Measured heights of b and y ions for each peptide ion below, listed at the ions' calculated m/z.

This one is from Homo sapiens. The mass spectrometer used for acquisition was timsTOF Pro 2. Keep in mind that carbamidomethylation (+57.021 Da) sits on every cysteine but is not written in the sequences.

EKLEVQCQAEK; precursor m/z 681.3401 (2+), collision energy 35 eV
258.14 579 b2
371.23 284 b3
635.28 999 y5
763.34 431 y6
862.41 261 y7
991.45 522 y8
1104.54 136 y9
1215.57 125 b10

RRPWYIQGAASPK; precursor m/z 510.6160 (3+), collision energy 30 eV
244.17 286 y2
298.67 241 b4^2+
313.21 247 b2
402.23 56 y4
436.75 320 b6^2+
473.27 67 y5
500.78 359 b7^2+
529.29 999 b8^2+
530.29 286 y6
564.81 836 b9^2+
596.34 62 b4
600.33 337 b10^2+
643.84 56 b11^2+
658.35 135 y7
692.37 359 b12^2+
1000.55 258 b7
1128.61 191 b9

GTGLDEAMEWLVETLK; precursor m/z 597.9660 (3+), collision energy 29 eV
260.20 155 y2
361.24 450 y3
444.21 387 b5
444.76 91 y7^2+
490.29 84 y4
589.36 999 y5
644.29 338 b7
702.44 422 y6
775.33 183 b8
888.52 394 y7
904.37 281 b9
1017.56 155 y8
1090.45 141 b10
1148.60 394 y9
1219.64 155 y10
1463.71 204 y12

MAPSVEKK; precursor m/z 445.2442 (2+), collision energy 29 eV
275.21 690 y2
404.25 642 y3
503.32 999 y4
590.35 357 y5
687.40 939 y6
758.44 131 y7

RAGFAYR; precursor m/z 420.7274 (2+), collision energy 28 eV
285.17 337 b3
338.18 472 y2
409.22 206 y3
432.24 999 b4
503.27 809 b5
556.29 407 y4
613.31 945 y5
666.34 440 b6
684.35 711 y6

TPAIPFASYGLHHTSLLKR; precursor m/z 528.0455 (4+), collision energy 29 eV
270.14 392 b3
303.21 666 y2
383.23 245 b4
427.76 137 y7^2+
480.28 431 b5
496.29 999 y8^2+
529.38 98 y4
581.35 568 y10^2+
616.41 617 y5
627.35 333 b6
662.88 411 y11^2+
706.39 500 y12^2+
717.46 353 y6
741.91 833 y13^2+
815.45 392 y14^2+
854.52 215 y7

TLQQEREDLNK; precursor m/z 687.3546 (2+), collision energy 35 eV
261.16 999 y2
343.20 643 b3
618.31 423 y5
756.40 406 b6
774.41 779 y6
885.44 169 b7
1000.47 525 b8
1113.55 169 b9
1159.57 186 y9
1227.60 779 b10

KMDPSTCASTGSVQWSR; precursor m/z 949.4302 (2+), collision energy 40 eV
375.17 999 b3
576.29 169 y4
891.37 615 b8
920.46 384 y8
1007.49 169 y9
1238.56 184 y11
1322.57 338 b13
1339.61 692 y12
1523.69 338 y14
1638.72 492 y15

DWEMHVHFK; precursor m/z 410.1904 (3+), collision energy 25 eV
294.18 843 y2
302.11 187 b2
334.19 484 y5^2+
399.71 437 y6^2+
431.24 609 y3
464.23 999 y7^2+
530.31 999 y4
541.73 437 b8^2+
557.27 172 y8^2+
667.37 187 y5
798.32 437 b6
798.41 359 y6

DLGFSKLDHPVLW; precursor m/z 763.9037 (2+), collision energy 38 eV
286.14 633 b3
433.21 333 b4
514.30 488 y4
766.39 588 y6
879.47 266 y7
1007.57 755 y8
1013.51 999 b9

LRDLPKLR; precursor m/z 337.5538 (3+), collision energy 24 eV
208.65 999 y3^2+
298.18 291 b5^2+
371.23 824 y6^2+
385.22 437 b3
416.30 495 y3
449.29 330 y7^2+
498.30 941 b4
595.36 553 b5
723.45 369 b6

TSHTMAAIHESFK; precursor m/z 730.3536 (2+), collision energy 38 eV
326.15 200 b3
510.26 166 y4
558.23 999 b5
647.31 583 y5
760.40 699 y6
813.39 250 b8
831.44 450 y7
902.47 166 y8
1134.56 616 y10